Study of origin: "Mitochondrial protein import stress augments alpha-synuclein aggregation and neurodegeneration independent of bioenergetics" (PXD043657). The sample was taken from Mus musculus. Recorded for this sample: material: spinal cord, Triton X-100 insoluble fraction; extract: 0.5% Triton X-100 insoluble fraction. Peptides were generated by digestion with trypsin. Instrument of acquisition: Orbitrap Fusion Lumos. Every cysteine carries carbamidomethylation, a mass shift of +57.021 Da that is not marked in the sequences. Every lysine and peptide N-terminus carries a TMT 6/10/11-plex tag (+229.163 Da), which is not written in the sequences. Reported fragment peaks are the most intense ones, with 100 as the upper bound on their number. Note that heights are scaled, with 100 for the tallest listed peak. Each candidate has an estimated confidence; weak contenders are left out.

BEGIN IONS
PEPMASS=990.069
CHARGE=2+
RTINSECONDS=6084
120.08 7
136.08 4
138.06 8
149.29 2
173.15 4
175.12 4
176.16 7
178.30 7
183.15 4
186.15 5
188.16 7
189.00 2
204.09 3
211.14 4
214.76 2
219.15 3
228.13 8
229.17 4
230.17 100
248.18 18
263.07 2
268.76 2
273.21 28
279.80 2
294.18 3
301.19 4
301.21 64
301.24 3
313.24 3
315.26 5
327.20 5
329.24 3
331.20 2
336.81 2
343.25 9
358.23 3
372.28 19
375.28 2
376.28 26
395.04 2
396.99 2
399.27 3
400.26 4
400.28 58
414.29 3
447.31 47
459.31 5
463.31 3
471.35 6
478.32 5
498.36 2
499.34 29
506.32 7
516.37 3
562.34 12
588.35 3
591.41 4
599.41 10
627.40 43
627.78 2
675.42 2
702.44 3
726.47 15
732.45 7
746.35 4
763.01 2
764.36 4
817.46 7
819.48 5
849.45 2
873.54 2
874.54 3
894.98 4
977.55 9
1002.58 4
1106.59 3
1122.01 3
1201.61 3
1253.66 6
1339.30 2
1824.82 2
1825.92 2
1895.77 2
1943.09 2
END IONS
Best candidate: AVVQVFEGTSGIDAK
Confidence in the match: high, 99%
Mods: only the fixed ones | Bond coverage: 13 of 14 | From protein: V-type proton ATPase subunit B, brain isoform (Atp6v1b2, P62814) | Residues: 94-108 | Protein's organism: Mus musculus
Assigned peaks: 230.17: whole tag, 301.21: b1, 400.28: b2, 447.31: y2, 627.40: b4, 499.34: b3, 273.21: a1, 376.28: y1, 372.28: a2, 726.47: b5, 562.34: y3, 599.41: a4, 977.55: y8, 228.13: internal-VQ, 120.08: imm(F), 732.45: y5, 1253.66: y10, 471.35: a3, 819.48: y6, 327.20: internal-VVQ, 1002.58: b7, 1106.59: y9, 873.54: b6, 675.42: y4